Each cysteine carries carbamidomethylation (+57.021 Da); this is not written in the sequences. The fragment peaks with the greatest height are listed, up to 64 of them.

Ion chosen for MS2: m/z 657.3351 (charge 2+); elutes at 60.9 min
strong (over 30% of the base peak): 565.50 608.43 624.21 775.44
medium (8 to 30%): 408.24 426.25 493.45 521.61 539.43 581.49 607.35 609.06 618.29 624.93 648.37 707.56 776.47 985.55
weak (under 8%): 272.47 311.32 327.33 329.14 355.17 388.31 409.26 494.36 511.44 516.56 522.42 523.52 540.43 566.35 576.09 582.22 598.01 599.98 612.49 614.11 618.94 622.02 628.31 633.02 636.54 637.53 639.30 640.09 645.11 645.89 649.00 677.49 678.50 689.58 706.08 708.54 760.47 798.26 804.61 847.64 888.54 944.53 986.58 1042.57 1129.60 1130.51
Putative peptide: AISGPLPAPAS[Phospho]PR
Assignment confidence: near certain, 99%
Runners-up: -
Modifications: phosphorylation on S11
Theoretical neutral mass: 1312.6541 Da
Error: +1.2 ppm
Intensity explained: 60%
Bonds covered: 7 of 12
Source protein: WAS/WASL-interacting protein family member 3 (Wipf3, P0C7L0)
Taxon: Mus musculus
Precursor neutral mass: 1312.656 Da
Residues whose order the peaks leave open: A1-I2, S3-G4, A10-R13
Labelled peaks:
- y5, 607.35
- y7, 775.44
- y7++, 388.31
- y8, 888.54
- y9, 985.55
- y9++, 493.45
- y11, 1129.60
- y11++, 565.50
- b5, 426.25
- b6, 539.43
- b7, 636.54
- b8, 707.56
- b9, 804.61
- y7-H3PO4, 677.49
- b4-H2O, 311.32
- b5-H2O, 408.24
- b8-H2O, 689.58
- a6, 511.44
- a10, 847.64
- precursor-H3PO4++, 608.43
- precursor-H2O++, 648.37
- b5-H2O isotope, 409.26
- b6 isotope, 540.43
- b8 isotope, 708.54
- y7 isotope, 776.47
- y9 isotope, 986.58
- y11 isotope, 1130.51

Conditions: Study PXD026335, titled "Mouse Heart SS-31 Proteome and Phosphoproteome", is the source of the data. This sample is of Mus musculus origin. The sample: material: heart; extract: phosphopeptide enrichment (Fe-IMAC); method: LTQ Orbitrap Velos, CID ion trap MS/MS. The proteins were cleaved with trypsin. Note that fragmentation was by CID. Expect fragment mass errors of up to 0.5 m/z.